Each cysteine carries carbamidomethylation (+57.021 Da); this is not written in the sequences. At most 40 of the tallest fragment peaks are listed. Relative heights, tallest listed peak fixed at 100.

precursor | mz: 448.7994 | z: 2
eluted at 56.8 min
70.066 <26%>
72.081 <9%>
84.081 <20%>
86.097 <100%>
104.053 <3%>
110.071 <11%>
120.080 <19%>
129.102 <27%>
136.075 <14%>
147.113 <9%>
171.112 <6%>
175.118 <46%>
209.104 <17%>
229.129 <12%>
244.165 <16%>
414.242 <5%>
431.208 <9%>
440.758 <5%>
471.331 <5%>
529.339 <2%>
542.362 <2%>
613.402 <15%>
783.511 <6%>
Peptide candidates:
  LGLAAPVKK, probability 99%
Calculated monoisotopic mass: 895.5855 Da
Error: -1.4 ppm
Matched intensity: 59%
Backbone bonds with an ion: 6 of 8
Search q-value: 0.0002
Taxon: Pseudomonas putida
Order not shown by the fragments: P6-K8
Annotation: {"86.10": "immonium L/I", "129.10": "y1-18", "70.07": "immonium P", "84.08": "immonium K-17", "613.40": "y6", "72.08": "immonium V", "147.11": "y1", "171.11": "b2", "783.51": "y8", "471.33": "y4", "542.36": "y5"}

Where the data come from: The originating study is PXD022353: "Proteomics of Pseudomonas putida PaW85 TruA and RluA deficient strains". Taxonomy: Pseudomonas putida KT2440. Sample details: strain: PaW85 (KT2440 isogenic); material: whole cells; genotype: rluA deletion; medium: M9 glucose + casamino acids; time: mid-log phase. The sample was digested using trypsin. Run on LTQ Orbitrap XL.